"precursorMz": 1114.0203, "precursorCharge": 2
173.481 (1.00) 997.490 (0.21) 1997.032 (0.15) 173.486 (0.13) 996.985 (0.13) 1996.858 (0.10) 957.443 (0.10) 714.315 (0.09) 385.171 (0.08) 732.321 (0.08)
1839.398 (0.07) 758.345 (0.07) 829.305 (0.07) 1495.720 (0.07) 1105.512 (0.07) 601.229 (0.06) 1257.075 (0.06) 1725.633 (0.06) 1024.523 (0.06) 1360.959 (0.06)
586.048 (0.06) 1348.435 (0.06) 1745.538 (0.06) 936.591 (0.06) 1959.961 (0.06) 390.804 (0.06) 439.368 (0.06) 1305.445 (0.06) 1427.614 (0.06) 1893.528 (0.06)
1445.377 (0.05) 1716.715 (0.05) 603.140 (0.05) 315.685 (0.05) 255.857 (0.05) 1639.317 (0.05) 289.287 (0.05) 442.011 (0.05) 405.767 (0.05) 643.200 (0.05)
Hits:
1. M(ox)SPGTELPNDLVAQYYEQR: 60%
Measured neutral mass: 2226.026 Da
Peaks accounted for: b6-H2O 601.229; b7-H2O 714.315; b7 732.321; y5 758.345; y7 957.443; y17^2 996.985; y17^2 iso1 997.490; precursor-NH3^2 1105.512; y12 1495.720

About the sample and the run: Species sampled: Chlamydomonas reinhardtii. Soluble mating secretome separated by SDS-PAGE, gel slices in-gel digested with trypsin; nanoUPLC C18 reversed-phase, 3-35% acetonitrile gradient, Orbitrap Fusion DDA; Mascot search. Sample details: material: soluble secretome of mating gametes; extract: SDS-PAGE gel slice, tryptic digest. The protease here was trypsin. Tandem mass spectra were obtained on Orbitrap Fusion by means of HCD fragmentation.